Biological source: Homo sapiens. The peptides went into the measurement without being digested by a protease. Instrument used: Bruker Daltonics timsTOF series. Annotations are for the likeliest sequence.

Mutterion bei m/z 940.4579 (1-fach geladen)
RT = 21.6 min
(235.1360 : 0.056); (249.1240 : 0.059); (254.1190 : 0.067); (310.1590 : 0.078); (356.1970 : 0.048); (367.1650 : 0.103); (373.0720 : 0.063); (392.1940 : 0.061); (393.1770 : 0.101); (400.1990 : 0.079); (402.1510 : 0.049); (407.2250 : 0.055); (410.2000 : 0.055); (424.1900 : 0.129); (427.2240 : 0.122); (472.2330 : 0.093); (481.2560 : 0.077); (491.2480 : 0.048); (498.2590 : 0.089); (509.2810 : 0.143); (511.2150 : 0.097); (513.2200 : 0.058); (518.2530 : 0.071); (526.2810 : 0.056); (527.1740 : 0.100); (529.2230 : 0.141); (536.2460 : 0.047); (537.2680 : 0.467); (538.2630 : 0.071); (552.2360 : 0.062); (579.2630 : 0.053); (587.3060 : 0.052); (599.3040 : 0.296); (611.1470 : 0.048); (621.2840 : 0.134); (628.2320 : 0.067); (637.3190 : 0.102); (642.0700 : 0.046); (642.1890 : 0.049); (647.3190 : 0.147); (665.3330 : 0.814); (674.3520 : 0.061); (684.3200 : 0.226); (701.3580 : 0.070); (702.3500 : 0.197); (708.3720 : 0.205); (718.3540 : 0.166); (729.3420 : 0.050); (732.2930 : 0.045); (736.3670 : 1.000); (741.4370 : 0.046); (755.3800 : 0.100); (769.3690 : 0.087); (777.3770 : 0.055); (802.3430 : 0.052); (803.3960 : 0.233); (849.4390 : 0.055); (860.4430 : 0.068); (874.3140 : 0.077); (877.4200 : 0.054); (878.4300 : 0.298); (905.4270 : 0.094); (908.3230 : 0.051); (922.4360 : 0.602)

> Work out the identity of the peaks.
367.17 b4 | 424.19 b5 | 509.28 a6 | 537.27 b6 | 538.26 b6 M+1 | 647.32 b7-H2O | 665.33 b7 | 702.35 y7 | 708.37 a8 | 718.35 b8-H2O | 736.37 b8 | 803.40 y8 | 922.44 precursor-H2O

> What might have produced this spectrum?
HTAGGLQAW - 0.99

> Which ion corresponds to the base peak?
m/z 736.3670 represents b8, namely the first 8 residues (HTAGGLQA), charge 1+.

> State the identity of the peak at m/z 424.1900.
The ion b5 accounts for m/z 424.1900: the first 5 residues (HTAGG), charge 1+.